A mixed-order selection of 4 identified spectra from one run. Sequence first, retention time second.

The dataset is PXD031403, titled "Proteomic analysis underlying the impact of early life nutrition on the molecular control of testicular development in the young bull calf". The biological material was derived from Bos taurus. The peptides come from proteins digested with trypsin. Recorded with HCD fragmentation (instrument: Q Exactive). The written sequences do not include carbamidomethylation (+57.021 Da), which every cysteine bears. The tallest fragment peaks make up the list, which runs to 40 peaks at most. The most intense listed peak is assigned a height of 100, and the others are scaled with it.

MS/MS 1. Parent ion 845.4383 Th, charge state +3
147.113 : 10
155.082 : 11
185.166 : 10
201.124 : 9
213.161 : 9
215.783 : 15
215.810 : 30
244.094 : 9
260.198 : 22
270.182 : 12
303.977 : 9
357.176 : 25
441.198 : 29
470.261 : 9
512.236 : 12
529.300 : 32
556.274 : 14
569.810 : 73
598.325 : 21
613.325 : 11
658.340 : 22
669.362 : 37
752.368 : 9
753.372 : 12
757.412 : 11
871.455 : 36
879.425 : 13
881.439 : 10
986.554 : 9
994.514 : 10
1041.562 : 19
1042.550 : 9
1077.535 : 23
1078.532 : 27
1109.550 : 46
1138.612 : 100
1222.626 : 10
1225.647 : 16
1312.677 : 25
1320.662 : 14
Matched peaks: y1 = 147.113; internal PG = 155.082; internal IS = 201.124; internal GGE = 244.094; y2 = 260.198; b4 = 357.176; internal PDLD = 441.198; b5 = 470.261; y5 = 529.300; y11++ = 569.810; b6 = 598.325; y12++ = 613.325; y6 = 658.340; b7 = 669.362; y7 = 757.412; y8 = 871.455; b9 = 881.439; b10 = 994.514; y10 = 1041.562; b11 = 1109.550; y11 = 1138.612; b12 = 1222.626; y12 = 1225.647; y13 = 1312.677
Call: IGGEIQAPDLDISSPGINVEGPDIK [0.99]
Recorded at 90.7 min

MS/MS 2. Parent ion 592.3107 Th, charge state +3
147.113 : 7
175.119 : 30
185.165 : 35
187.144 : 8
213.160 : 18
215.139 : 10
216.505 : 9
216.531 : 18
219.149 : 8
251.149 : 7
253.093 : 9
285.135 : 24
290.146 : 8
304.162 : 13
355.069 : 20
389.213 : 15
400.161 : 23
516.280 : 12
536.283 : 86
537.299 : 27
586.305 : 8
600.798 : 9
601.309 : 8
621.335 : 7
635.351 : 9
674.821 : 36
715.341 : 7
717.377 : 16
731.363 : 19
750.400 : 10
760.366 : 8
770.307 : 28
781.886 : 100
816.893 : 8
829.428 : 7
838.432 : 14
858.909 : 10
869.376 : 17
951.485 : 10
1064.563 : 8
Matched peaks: y1 = 175.119; a2 = 185.165; internal LT-CO = 187.144; b2 = 213.160; internal LT = 215.139; y2 = 304.162; y8++ = 516.280; parent-H2O+++ = 586.305; y11++ = 674.821; y12++ = 731.363; y13++ = 781.886; y14-H2O++ = 829.428; y14++ = 838.432
Call: VLTLSDDLERTVEER [0.99]
Probable second peptide in the scan: FHDPDSAVVAQHLTNTVFVDR (4+, m/z 592.80): b2 = 285.135; y2 = 290.146; y3 = 389.213; b3 = 400.161; y4 = 536.283; y5 = 635.351; b7 = 770.307; b8 = 869.376; y8 = 951.485
Recorded at 74.5 min

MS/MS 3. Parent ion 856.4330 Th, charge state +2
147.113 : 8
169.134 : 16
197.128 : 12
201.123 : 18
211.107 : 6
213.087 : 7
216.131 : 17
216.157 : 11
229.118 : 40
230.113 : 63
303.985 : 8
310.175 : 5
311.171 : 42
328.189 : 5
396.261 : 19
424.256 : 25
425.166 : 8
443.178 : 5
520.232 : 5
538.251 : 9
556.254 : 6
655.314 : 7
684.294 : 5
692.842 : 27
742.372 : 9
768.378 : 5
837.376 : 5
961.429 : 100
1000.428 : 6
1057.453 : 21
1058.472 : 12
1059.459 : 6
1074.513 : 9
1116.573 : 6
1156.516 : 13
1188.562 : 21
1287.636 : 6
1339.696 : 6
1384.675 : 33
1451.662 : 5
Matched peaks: y1 = 147.113; internal VP-CO = 169.134; internal VP = 197.128; a2 = 201.123; b2-H2O = 211.107; b2 = 229.118; b3-H2O = 310.175; internal PVN = 311.171; b3 = 328.189; internal PVNI = 424.256; y12++ = 692.842; y13++ = 742.372; y8 = 961.429; y9 = 1074.513; y10 = 1188.562; y11 = 1287.636; y12 = 1384.675
Call: EVVPVNIPEAQEEMK [0.99]
Recorded at 69.5 min

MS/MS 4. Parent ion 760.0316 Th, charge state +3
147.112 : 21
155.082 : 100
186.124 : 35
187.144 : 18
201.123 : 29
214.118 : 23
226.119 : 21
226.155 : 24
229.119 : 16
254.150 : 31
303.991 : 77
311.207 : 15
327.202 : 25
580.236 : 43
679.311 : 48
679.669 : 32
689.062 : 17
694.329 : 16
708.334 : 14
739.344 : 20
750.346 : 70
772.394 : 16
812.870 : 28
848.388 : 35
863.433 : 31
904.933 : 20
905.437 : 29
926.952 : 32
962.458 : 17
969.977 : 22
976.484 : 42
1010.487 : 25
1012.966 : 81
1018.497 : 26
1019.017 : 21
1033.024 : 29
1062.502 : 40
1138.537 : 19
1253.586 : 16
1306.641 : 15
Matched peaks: y1 = 147.112; b2 = 155.082; internal VT = 201.123; a3 = 226.155; internal DL = 229.119; b3 = 254.150; y5 = 580.236; y6 = 679.311; b14++ = 708.334; y14++ = 739.344; y7 = 750.346; y15++ = 812.870; y16++ = 848.388; y8 = 863.433; y17++ = 904.933; y17++ isotope = 905.437; y18++ = 962.458; y9 = 1010.487; y19++ = 1012.966; y20++ = 1062.502; y11 = 1138.537; y12 = 1253.586
Call: GPVTDLAFSHDGAFLAVCDASK [0.99]
Recorded at 87.5 min